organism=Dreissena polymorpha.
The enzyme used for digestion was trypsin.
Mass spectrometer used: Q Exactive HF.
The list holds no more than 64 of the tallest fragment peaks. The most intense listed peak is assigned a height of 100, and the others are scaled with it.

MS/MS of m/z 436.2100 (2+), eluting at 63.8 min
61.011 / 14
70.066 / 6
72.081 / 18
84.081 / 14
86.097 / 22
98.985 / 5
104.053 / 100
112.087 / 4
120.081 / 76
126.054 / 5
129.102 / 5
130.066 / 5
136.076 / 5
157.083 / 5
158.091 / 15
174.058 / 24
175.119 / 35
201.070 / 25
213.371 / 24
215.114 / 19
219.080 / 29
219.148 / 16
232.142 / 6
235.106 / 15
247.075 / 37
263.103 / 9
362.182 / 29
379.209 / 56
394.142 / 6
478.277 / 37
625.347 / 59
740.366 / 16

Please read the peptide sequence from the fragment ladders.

Given a precursor m/z of 436.2100 and a charge of 2+, the neutral mass equals 870.405 Da.

y series, C-terminal end first, starting from the mass of water plus a proton (19.018):
y1 175.119: +156.101 = R
y2 232.142: +57.023 = G
y3 379.209: +147.067 = F
y4 478.277: +99.068 = V
y5 625.347: +147.070 = F
y6 740.366: +115.019 = D
What is left from the last y ion to MH+: 131.05 = M

The b series goes from the N-terminus, and its starting value is a proton (1.007):
b2 247.075: +246.068 = a gap that may be D + M (this step gives no order)
b3 394.142: +147.067 = F

Spectrum assigned to MDFVFGR (calc. 870.406 Da).

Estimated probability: 0.99
Peak annotations: 72.081 = Imm-V; 104.053 = Imm-M; 112.087 = Imm-R-NH3; 120.081 = Imm-F; 158.091 = y1-NH3; 175.119 = y1; 215.114 = y2-NH3; 219.080 = a2; 232.142 = y2; 235.106 = int DF-CO; 247.075 = b2; 263.103 = int DF; 362.182 = y3-NH3; 379.209 = y3; 394.142 = b3; 478.277 = y4; 625.347 = y5; 740.366 = y6